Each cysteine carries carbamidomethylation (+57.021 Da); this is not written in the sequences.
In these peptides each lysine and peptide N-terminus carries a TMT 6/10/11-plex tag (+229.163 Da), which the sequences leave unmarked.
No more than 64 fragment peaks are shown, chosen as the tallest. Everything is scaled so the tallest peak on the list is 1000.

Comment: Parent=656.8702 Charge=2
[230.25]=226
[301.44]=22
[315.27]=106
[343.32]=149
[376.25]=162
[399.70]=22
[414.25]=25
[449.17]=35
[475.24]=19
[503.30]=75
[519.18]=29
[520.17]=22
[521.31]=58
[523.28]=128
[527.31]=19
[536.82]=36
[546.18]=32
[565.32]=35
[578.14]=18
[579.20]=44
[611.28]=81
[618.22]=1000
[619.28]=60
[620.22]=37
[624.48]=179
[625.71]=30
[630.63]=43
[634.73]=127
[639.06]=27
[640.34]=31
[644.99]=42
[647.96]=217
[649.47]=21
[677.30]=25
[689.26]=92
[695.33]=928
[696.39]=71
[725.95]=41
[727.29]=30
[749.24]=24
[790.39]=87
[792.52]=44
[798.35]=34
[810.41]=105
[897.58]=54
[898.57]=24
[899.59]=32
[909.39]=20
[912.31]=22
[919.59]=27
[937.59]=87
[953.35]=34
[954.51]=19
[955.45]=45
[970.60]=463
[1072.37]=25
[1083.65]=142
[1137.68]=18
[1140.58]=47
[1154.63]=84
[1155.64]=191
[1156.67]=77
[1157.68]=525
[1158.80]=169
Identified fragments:
618.22	b3
695.33	y4
970.60	y6
647.96	parent-H2O 2+
624.48	y3
376.25	y1
343.32	b1
523.28	y2
315.27	a1
810.41	y5
689.26	b4
937.59	b6
790.39	b5
503.30	b2
696.39	y4 isotope
619.28	b3 isotope
792.52	y5-H2O
953.35	y6-NH3
919.59	b6-H2O
677.30	y4-H2O
954.51	y6-NH3 isotope
475.24	a2
Candidate sequences:
1) ICDATFK, 0.99
Molecular formula: C53[13C]8H99N11[15N]2O16S
Calculated monoisotopic mass: 1311.7263 Da
Protein: Dynein heavy chain 17 (PAPYR_7802, A0ABQ8UEL3)
Protein's organism: Paratrimastix pyriformis
Neutral mass: 1311.726 Da
Residues the ladder does not order: none

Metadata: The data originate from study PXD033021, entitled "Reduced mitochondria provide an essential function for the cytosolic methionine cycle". The sample derives from Paratrimastix pyriformis. The digesting enzyme was trypsin. MS instrument: Orbitrap Fusion | fragmentation: CID. Expect fragment mass errors of up to 0.5 m/z.